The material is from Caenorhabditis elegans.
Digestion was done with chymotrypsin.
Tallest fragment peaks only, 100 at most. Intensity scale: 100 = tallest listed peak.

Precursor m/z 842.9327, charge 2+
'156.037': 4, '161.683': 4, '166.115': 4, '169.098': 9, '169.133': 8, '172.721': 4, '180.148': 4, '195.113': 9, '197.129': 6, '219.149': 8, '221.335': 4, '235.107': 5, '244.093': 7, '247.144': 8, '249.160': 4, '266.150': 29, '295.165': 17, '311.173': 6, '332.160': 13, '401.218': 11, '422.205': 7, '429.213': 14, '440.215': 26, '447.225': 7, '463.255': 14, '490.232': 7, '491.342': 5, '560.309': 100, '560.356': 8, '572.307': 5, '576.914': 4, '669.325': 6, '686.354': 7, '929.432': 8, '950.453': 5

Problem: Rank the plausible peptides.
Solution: FVENPVQDPVPPAYL 99%

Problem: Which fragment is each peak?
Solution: 169.098 (int(PA)) | 169.133 (int(PV-CO)) | 195.113 (int(PP)) | 197.129 (int(PV)) | 219.149 (a2) | 235.107 (int(AY)) | 244.093 (int(EN)) | 247.144 (b2) | 266.150 (int(PPA)) | 295.165 (y2) | 311.173 (int(NPV)) | 332.160 (int(PAY)) | 429.213 (int(PPAY)) | 440.215 (int(VENP)) | 463.255 (y4) | 490.232 (b4) | 560.309 (y5) | 669.325 (b6-NH3) | 686.354 (b6) | 929.432 (b8)

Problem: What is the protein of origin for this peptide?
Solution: Fumarylacetoacetase (fah-1, Q94272), residues 275 to 289.

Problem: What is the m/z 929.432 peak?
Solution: The peak at m/z 929.432 comes from b8, that is, the first 8 residues (FVENPVQD), charge 1+.

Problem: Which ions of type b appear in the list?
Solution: b2, b4, b6 and b8.

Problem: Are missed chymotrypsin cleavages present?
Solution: missed=2; after F1 and Y14.